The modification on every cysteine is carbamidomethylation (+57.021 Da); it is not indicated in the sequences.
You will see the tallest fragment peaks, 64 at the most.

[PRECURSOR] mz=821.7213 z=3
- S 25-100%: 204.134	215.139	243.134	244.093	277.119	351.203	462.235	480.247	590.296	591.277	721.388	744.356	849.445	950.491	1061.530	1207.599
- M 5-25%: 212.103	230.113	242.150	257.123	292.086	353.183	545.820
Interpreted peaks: nothing assigned
Sequence: no confident match
Precursor neutral mass: 2462.142 Da

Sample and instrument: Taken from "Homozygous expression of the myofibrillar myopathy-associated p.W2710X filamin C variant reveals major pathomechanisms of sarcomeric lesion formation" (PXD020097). Taxon: Mus musculus. The sample: material: soleus muscle fiber sarcoplasm, laser-microdissected; extract: tryptic digest. enzyme=trypsin. Instrument used: Q Exactive.